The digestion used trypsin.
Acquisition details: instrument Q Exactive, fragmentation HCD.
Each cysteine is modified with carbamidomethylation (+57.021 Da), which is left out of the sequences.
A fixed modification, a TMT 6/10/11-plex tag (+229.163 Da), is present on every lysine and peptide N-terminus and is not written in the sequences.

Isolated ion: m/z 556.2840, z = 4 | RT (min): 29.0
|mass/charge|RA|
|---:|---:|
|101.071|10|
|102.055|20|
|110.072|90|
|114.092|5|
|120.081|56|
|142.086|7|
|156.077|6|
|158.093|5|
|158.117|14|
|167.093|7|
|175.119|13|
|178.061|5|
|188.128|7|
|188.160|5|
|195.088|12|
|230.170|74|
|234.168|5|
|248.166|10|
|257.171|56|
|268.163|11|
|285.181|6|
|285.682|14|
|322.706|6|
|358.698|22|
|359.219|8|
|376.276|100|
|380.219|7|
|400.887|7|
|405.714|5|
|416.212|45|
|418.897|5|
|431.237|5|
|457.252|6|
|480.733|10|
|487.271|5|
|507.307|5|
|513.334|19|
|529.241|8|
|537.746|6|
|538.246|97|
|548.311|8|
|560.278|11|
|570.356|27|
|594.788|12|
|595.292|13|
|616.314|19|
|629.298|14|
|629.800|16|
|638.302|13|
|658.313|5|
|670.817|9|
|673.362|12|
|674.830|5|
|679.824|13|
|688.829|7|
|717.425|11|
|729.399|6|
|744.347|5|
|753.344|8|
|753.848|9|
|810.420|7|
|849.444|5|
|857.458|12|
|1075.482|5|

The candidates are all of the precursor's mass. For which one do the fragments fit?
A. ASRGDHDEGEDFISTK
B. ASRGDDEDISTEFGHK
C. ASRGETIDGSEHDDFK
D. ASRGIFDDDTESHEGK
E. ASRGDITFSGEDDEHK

Candidate B.

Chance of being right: 99%
Ion assignments: imm(E) 102.055, imm(H) 110.072, imm(F) 120.081, internal-GH-28 167.093, internal-GH 195.088, cleaved tag 230.170, y2^2 257.171, y3^2 285.682, b5^2 358.698, y4^2 359.219, y1 376.276, b6^2 416.212, b7^2 480.733, y2 513.334, b8-18^2 529.241, b8^2 538.246, y3 570.356, b9^2 594.788, b9^2 13C 595.292, b10-18^2 629.298, b10-18^2 13C 629.800, b10^2 638.302, b11-18^2 679.824, b11^2 688.829, y4 717.425, b12-18^2 744.347, b12^2 753.344, b12^2 13C 753.848, b8 1075.482